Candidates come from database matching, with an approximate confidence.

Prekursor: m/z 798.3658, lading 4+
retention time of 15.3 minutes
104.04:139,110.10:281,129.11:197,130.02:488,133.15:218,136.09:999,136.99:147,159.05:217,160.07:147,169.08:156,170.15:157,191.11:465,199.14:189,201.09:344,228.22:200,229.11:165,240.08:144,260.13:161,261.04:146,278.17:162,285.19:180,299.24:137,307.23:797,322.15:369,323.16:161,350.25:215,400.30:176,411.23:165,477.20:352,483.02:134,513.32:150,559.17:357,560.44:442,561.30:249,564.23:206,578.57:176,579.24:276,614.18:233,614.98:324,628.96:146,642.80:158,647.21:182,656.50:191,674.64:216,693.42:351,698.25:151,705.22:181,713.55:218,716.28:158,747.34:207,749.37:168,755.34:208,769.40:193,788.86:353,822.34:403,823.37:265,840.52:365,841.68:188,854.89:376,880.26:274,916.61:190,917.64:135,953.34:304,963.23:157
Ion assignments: 307.23 = y2 +C(cam)K, 477.20 = y4 +GI, 564.23 = y5 +S, 693.42 = y6 +E, 822.34 = y7 +E, 953.34 = y8 +M, 769.40 = b13(2+), 854.89 = b15(2+) +GI, 963.23 = b17(2+) +C(cam)G, 129.11 = y1-18, 130.02 = y1-17, 788.86 = b14-18(2+), 104.04 = imm(M), 110.10 = imm(H), 136.09 = imm(Y), 159.05 = imm(W), 823.37 = y7 13C
Best hit: WPDSHPDALHAYFGIC(cam)GLSLMEESGIC(cam)K, high
Elemental formula: C141H208N36O43S3
Mass error: -0.5 ppm
Explained intensity: 38%
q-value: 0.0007
Order not shown by the fragments: W1-F13, G14-I15, C16-G17, L18-L20, G25-I26, C27-K28

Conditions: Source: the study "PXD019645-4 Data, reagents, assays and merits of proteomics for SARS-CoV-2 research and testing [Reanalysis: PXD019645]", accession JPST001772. Cell lysates digested, fractionated, analysed by LC-MS/MS on an Orbitrap Fusion Lumos. The digest was prepared with trypsin. The instrument used was Orbitrap Fusion Lumos. The fragment scans are low resolution (about ±0.5 m/z).